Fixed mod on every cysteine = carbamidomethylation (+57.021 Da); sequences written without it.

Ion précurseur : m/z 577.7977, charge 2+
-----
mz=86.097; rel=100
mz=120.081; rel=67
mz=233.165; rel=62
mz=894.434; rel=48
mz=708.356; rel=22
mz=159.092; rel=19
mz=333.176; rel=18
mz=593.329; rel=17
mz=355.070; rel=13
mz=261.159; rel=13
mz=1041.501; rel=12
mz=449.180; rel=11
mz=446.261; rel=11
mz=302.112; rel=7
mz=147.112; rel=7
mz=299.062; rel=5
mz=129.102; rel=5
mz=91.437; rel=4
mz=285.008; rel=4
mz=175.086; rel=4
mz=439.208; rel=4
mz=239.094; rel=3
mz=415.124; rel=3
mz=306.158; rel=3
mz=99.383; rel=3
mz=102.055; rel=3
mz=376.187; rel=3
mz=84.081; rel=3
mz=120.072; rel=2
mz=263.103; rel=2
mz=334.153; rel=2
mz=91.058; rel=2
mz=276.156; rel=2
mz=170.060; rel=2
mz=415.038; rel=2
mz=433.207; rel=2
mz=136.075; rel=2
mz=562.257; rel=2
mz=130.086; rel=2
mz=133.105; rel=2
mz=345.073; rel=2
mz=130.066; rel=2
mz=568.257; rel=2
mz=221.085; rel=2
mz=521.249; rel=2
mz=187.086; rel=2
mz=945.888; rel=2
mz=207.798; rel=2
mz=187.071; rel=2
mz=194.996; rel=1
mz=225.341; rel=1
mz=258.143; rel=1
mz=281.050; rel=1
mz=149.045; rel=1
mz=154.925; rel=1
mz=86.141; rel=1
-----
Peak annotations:
147.112,y1 +K
276.156,y2 +E
333.176,y3 +G
446.261,y4 +L
593.329,y5 +F
708.356,y6 +D
894.434,y7 +W
1041.501,y8 +F
521.249,y8++
261.159,b2 +IF
129.102,y1-H2O
130.086,y1-NH3
258.143,y2-H2O
439.208,y7-NH3++
233.165,a2
187.071,internal GE
263.103,internal DF
302.112,internal WD
306.158,internal FW-CO
334.153,internal FW
376.187,internal DFL
433.207,internal DFLG
449.180,internal FWD
84.081,K-NH3 immonium
86.097,L/I immonium
102.055,E immonium
120.081,F immonium
159.092,W immonium
Candidate: IFWDFLGEK - secure
Formula: C58H79N11O14
Monoisotopic mass: 1153.5808 Da
Matched intensity: 86%
Bonds covered: 8 of 8
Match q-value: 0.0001
Protein: Testis-expressed protein 2 (Tex2, Q6ZPJ0)
Position in protein: 832-840
Measured neutral mass: 1153.581 Da

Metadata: Organism(s): Mus musculus. Streptavidin bead pull-down of biotinylated proteins from TurboID-MFN2 expressing cells; LC-MS/MS on Q Exactive. Sample conditions: strain: B16F10; material: cells; genotype: stable expression of TurboID-MFN2; extract: streptavidin pull-down of biotinylated proteins. Digested with trypsin. Tandem mass spectra were obtained on Q Exactive by means of HCD fragmentation.